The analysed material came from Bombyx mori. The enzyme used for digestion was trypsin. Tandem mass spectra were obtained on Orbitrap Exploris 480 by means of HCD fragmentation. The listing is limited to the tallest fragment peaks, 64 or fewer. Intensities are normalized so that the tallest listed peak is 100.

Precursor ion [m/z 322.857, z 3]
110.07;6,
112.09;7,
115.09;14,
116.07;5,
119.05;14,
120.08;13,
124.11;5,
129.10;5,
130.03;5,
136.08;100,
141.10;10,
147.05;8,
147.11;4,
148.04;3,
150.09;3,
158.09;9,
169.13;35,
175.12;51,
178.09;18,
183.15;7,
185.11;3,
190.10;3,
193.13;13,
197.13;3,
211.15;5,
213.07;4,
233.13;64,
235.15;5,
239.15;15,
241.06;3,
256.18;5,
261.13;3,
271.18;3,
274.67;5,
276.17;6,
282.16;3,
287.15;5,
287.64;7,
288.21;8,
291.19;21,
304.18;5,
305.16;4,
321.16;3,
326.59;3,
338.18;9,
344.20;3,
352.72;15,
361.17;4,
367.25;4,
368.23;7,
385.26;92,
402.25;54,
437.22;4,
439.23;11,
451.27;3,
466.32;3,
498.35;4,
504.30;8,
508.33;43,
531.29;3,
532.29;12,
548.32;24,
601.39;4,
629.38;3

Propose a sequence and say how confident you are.
YVRPLYR (99%)

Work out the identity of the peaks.
imm R-NH3 (112.09), imm Y (136.08), y1-NH3 (158.09), y1 (175.12), a2 (235.15), y4++ (274.67), y2-NH3 (321.16), y2 (338.18), y5-NH3++ (344.20), y5++ (352.72), internal-RPL (367.25), y6++ (402.25), y3 (451.27), internal-VRPL (466.32), y4-NH3 (531.29), y4 (548.32), a5 (601.39), b5 (629.38)

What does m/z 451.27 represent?
It is y3 at m/z 451.27: the last 3 residues (LYR), charge 1+.

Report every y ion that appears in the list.
y1, y2, y3, y4, y5 and y6.

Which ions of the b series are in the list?
b5.